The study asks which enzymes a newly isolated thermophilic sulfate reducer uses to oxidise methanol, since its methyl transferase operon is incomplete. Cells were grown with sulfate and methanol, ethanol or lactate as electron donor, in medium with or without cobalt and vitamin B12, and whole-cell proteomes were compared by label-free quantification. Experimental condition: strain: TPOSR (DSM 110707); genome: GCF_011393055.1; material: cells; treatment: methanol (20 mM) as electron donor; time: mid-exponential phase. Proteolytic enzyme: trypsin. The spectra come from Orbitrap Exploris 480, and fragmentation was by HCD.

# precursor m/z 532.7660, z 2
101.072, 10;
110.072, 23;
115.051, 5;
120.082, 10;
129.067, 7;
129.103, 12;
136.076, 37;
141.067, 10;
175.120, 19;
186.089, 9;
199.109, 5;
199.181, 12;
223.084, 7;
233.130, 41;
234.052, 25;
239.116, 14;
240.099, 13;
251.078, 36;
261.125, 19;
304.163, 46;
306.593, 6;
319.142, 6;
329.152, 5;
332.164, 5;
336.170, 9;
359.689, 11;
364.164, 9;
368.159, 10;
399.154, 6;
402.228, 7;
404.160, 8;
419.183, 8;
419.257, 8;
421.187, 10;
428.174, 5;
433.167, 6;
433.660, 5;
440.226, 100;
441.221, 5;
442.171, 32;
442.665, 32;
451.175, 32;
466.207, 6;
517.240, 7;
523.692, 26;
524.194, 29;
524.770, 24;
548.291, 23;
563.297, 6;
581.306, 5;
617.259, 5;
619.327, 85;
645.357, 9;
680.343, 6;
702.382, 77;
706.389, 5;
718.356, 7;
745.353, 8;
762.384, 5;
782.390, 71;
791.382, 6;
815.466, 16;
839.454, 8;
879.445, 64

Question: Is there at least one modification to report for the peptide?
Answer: No reportable modification.

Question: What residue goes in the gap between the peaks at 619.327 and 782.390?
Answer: They sit 163.063 apart, and that matches tyrosine (Y) (residue mass 163.063).

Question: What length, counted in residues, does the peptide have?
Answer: 10 residues.

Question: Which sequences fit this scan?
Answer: GGAPYAEMLR [99%]

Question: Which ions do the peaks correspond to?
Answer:
mz,ion
440.226,y7 2+
619.327,y5
782.390,y6
879.445,y7
136.076,Imm-Y
548.291,y4
175.120,y1
186.089,b3
517.240,b6
115.051,b2
332.164,int(APY)

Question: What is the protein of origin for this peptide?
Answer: DUF2088 domain-containing protein (GFC01_10165, A0A6N7IRF1, Desulfofundulus thermobenzoicus), residues 94 to 103 (not unique: other genes encoding it, 1).

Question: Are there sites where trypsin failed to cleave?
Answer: The peptide contains none.

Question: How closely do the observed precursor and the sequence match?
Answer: m/z (calc) = 532.7633; error = +5.1 ppm.